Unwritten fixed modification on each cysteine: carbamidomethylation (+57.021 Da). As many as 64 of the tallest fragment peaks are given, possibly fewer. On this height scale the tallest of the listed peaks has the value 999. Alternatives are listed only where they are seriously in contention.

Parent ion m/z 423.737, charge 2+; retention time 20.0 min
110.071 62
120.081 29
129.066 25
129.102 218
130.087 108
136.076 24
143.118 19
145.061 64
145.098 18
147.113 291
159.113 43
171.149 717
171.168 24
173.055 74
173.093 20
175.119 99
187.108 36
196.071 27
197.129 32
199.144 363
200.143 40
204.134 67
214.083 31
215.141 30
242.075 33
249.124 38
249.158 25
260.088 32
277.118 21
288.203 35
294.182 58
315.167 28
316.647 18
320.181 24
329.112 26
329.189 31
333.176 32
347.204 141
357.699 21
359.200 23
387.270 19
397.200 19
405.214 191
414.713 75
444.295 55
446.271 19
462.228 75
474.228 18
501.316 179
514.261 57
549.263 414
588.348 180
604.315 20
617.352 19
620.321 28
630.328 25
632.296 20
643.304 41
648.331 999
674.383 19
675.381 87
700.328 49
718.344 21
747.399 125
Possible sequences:
  VVVSDATR, probability 0.99
PTMs: none
Share of listed intensity explained: 53%
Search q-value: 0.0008
Source protein: Collagen alpha-1(VII) chain (COL7A1, Q02388)
Position in protein: 606-613
Measured neutral mass: 845.459 Da
Order not shown by the fragments: A6-T7
Marked peaks: 145.098 -> int AT-CO; 159.113 -> int VS-CO; 171.149 -> a2; 173.093 -> int AT; 175.119 -> y1; 187.108 -> int VS; 199.144 -> b2; 329.189 -> y3-H2O; 347.204 -> y3; 462.228 -> y4; 549.263 -> y5; 648.331 -> y6; 747.399 -> y7
Further peaks fit a co-eluting peptide: DGSSGGVIR [z=2] - 173.055 -> b2; 260.088 -> b3; 288.203 -> y2; 387.270 -> y3; 444.295 -> y4; 501.316 -> y5; 588.348 -> y6; 675.381 -> y7

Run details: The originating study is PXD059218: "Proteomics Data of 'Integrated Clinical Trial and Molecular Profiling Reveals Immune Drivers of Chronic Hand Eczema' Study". Sample source (organism): Homo sapiens. Proteins were digested with trypsin. Data were collected with HCD fragmentation on Orbitrap Exploris 480.